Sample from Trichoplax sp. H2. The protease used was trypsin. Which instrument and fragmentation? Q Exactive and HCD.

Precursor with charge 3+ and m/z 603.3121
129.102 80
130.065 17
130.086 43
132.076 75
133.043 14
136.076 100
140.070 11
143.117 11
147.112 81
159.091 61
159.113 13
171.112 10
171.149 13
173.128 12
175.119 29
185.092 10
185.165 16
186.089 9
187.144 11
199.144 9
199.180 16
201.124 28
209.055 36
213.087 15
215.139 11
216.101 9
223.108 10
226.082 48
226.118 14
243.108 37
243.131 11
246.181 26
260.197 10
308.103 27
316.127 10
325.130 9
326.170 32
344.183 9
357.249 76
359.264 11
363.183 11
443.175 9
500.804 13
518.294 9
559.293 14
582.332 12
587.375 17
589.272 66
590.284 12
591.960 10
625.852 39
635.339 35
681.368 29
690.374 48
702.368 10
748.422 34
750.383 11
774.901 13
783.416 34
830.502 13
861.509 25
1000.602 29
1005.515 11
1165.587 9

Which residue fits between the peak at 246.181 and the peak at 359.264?
The gap equals 113.083 and corresponds to leucine or isoleucine (L/I), which has a residue mass of 113.084.

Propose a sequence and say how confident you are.
NQWESYGLDKVELVK - secure, 99%

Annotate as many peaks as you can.
129.102 = y1-H2O | 130.086 = y1-NH3 | 136.076 = Y immonium | 143.117 = int(GL-CO) | 147.112 = y1 | 159.091 = W immonium | 171.112 = int(GL) | 215.139 = int(EL-CO) | 226.082 = b2-NH3 | 243.108 = b2 | 243.131 = int(EL) | 246.181 = y2 | 316.127 = int(WE) | 359.264 = y3 | 500.804 = y9 2+ | 582.332 = y10 2+ | 587.375 = y5 | 625.852 = y11 2+ | 681.368 = y12-H2O 2+ | 690.374 = y12 2+ | 774.901 = y13-NH3 2+ | 783.416 = y13 2+ | 830.502 = y7 | 1000.602 = y9

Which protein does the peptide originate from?
glutamate carboxypeptidase II (TRIADDRAFT_64334, B3SAI0, Trichoplax adhaerens), residues 28 to 42.

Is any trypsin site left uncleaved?
1 (after K10).